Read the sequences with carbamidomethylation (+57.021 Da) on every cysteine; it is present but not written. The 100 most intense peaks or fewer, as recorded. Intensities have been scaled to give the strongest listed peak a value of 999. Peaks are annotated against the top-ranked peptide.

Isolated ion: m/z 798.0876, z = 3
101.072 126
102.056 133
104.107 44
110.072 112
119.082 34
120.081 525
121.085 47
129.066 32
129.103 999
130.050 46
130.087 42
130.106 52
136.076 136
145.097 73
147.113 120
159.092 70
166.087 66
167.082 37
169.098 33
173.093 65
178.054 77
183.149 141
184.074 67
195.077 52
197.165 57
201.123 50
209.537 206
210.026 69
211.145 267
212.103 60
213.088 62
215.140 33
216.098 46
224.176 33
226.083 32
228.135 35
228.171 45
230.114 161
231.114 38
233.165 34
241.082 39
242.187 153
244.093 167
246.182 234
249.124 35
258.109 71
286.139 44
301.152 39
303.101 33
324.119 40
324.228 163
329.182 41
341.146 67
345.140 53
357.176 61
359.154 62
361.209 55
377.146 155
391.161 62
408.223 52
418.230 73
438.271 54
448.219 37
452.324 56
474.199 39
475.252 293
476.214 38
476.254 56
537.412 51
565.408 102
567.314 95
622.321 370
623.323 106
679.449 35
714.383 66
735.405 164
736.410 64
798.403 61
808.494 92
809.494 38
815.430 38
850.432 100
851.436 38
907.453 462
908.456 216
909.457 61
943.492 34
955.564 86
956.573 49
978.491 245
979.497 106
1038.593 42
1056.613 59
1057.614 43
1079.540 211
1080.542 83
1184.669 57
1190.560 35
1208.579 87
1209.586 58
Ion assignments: 101.072 Q immonium, 102.056 E immonium, 120.081 F immonium, 121.085 F immonium isotope, 129.066 int. AG, 129.103 y1-H2O, 130.087 y1-NH3, 130.106 y1-H2O isotope, 145.097 int. TA-CO, 147.113 y1, 173.093 int. TA, 183.149 int. LP-CO, 211.145 int. LP, 212.103 int. TQ-H2O, 216.098 int. NE-CO, 224.176 b2-H2O, 226.083 int. NE-H2O, 228.135 int. IN, 228.171 y2-H2O, 230.114 int. TQ, 231.114 int. FT-H2O, 242.187 b2, 244.093 int. NE, 246.182 y2, 249.124 int. FT, 258.109 int. QE, 286.139 int. GDI, 324.228 int. LPL, 341.146 int. TQE-H2O, 345.140 int. TAGD, 357.176 int. INE, 359.154 int. TQE, 361.209 y3, 377.146 int. FGGD, 391.161 int. NEF, 418.230 y4, 438.271 int. PLIN, 452.324 b4, 475.252 y5, 476.254 y5 isotope, 537.412 a5, 565.408 b5, 567.314 int. PLINE, 622.321 y6, 623.323 y6 isotope, 679.449 b6, 714.383 int. PLINEF, 735.405 y7, 736.410 y7 isotope, 808.494 b7, 809.494 b7 isotope, 850.432 y8, 851.436 y8 isotope, 907.453 y9, 908.456 y9 isotope, 909.457 y9 2nd isotope, 955.564 b8, 956.573 b8 isotope, 978.491 y10, 979.497 y10 isotope, 1038.593 b9-H2O, 1056.613 b9, 1057.614 b9 isotope, 1079.540 y11, 1080.542 y11 isotope, 1184.669 b10, 1190.560 y12-H2O, 1208.579 y12, 1209.586 y12 isotope
ID: KLPLINEFTQETAGDIFGGDVK (confidence 99%)
PTMs: none; Elemental formula: C108H170N26O35; Explained intensity: 82%; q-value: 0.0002; Measured neutral mass: 2391.241 Da; Residues the ladder does not order: K1-L2, P3-L4

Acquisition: Source organism: Macrostomum lignano. Experimental condition: strain: DV1; material: tail tissue; extract: deglycosylated. Protein cleavage by Lys-N. Peptides were fragmented with HCD and the spectra were recorded on Q Exactive.